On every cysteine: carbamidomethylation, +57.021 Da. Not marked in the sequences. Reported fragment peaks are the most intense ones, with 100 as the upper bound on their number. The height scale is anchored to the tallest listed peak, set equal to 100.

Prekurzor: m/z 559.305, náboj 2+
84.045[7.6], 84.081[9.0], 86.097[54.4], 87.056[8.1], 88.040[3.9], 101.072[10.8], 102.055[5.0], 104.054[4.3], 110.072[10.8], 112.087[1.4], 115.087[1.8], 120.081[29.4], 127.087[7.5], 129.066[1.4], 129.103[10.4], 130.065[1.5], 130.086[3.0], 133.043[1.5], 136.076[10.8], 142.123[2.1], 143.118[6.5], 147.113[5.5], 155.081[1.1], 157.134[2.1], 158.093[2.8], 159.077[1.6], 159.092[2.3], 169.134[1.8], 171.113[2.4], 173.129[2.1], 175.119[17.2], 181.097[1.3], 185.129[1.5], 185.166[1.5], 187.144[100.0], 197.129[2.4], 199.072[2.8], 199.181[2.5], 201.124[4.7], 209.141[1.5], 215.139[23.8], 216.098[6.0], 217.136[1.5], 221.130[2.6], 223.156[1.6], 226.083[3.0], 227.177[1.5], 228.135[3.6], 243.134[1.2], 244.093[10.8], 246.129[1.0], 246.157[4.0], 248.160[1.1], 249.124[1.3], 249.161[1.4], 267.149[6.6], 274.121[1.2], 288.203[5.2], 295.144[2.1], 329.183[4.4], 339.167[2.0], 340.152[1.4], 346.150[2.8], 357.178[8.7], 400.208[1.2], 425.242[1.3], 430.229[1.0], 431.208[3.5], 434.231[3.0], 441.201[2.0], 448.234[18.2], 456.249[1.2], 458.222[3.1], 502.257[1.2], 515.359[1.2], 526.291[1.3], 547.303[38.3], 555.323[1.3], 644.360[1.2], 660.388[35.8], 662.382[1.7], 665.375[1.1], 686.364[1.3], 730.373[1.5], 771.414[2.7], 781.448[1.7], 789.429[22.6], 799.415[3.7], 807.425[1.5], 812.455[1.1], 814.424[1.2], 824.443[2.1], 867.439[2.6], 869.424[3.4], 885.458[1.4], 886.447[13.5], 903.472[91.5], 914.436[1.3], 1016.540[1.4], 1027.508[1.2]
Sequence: TLNELVCLR - secure
Modified residues: only the fixed ones | Molecular formula: C47H84N14O15S | Share of listed intensity explained: 70% | Bond coverage: 7 of 8 | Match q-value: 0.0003 | From protein: Glycosyltransferase family 4 protein (HWQ14_12980, A0A7H8UF14) | Location: 227-235 | Neutral mass: 1116.595 Da
Ions assigned:
mz,ion
175.119,y1
288.203,y2
448.234,y3
547.303,y4
660.388,y5
789.429,y6
903.472,y7
215.139,b2
329.183,b3
458.222,b4
158.093,y1-NH3
431.208,y3-NH3
771.414,y6-H2O
885.458,y7-H2O
886.447,y7-NH3
197.129,b2-H2O
441.201,b4-NH3
187.144,a2
430.229,a4
216.098,int NE-CO
226.083,int NE-H2O
228.135,int LN
243.134,int EL
244.093,int NE
246.129,int CL-CO
274.121,int CL
339.167,int LNE-H2O
357.178,int LNE
456.249,int NELV
84.045,imm. E-H2O
86.097,imm. L/I
87.056,imm. N
102.055,imm. E
112.087,imm. R-NH3
133.043,imm. C(cam)

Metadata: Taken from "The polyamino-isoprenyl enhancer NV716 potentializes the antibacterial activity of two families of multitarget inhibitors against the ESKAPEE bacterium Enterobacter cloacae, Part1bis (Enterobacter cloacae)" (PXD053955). Taxonomy: Enterobacter cloacae. Sample details: strain: ATCC 23355; material: cell lysate; extract: streptavidin enrichment of click-labelled proteins. Proteolysis: trypsin. Run on Q Exactive Plus. The peak lists were processed by MaxQuant, which moves fragments of known charge to their 1+ m/z.